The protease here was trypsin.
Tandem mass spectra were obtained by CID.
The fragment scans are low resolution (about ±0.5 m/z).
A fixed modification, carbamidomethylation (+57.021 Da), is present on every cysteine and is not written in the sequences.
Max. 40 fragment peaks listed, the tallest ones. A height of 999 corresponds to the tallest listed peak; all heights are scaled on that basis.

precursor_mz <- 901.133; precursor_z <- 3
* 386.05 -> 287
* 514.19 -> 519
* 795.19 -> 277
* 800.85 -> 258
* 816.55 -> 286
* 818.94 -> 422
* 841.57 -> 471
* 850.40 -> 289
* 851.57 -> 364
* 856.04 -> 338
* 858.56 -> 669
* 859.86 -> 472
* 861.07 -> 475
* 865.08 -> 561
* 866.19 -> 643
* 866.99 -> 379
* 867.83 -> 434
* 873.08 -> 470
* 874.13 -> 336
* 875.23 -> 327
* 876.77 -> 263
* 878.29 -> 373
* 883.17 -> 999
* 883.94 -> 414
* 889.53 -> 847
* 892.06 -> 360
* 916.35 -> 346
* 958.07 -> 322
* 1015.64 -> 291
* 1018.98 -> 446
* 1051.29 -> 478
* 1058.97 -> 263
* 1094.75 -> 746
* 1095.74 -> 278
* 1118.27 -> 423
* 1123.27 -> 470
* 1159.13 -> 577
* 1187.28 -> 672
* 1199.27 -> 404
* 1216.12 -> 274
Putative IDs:
  GEAEGLHALAEQVVQVVLADASGAGGPR | strong
Modified residues: none
Formula: C115H189N35O40
Calculated mass: 2700.3831 Da
Intensity explained: 36%
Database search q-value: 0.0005
Order not shown by the fragments: G1-L9, E11-V16, G26-R28
Marked peaks: {"y4": 386.05, "y6": 514.19, "y10": 858.56, "y18++": 876.77, "b9": 878.29, "b16++": 816.55, "b17++": 866.19, "b19++": 958.07, "b20++": 1015.64, "b21++": 1051.29, "b22++": 1094.75, "b23++": 1123.27, "b25++": 1187.28, "a9": 850.40}